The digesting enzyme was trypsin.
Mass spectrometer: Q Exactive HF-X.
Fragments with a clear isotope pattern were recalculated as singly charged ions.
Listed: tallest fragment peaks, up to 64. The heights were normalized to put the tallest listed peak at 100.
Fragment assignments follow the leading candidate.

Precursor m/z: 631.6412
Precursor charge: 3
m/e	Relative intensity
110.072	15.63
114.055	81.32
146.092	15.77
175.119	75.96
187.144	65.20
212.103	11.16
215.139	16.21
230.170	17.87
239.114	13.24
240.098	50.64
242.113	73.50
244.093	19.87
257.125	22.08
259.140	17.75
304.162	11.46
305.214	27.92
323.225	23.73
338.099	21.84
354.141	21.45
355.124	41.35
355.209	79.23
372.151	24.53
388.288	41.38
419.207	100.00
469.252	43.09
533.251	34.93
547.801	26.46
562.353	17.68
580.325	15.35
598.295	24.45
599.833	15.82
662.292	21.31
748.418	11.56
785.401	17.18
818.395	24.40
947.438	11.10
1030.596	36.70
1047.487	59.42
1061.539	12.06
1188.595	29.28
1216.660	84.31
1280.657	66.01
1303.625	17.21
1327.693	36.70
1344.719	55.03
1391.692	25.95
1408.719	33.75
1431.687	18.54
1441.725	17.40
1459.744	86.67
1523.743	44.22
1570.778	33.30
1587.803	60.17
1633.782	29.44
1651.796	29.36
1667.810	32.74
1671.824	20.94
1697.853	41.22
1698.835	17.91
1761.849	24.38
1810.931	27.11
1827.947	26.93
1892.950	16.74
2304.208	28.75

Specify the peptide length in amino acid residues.
Residues: 13.

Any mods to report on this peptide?
Yes, it carries acetylation on the N-terminus, a TMTpro tag on K8 and oxidation on M12.

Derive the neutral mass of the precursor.
1891.902 Da, calculated as (m/z − 1.00728) × 3.

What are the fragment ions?
175.119 is y1, 419.207 is y3, 533.251 is y4, 662.292 is y5, 547.801 is y6²⁺, 1280.657 is y8, 1408.719 is y9, 1523.743 is y10, 1651.796 is y11, 114.055 is b1, 242.113 is b2, 355.209 is y3-CH4SO, 469.252 is y4-CH4SO, 598.295 is y5-CH4SO, 1030.596 is y6-CH4SO, 1216.660 is y8-CH4SO, 1344.719 is y9-CH4SO, 1391.692 is y9-NH3, 1459.744 is y10-CH4SO, 1587.803 is y11-CH4SO, 1633.782 is y11-H2O, 1761.849 is y12-H2O, 372.151 is QQD internal, 748.418 is GEK[TMTpro]E internal, 305.214 is intact tag

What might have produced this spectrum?
[Acetyl]-AQQDQGEK[TMTpro]ENPM[Oxidation]R (99%)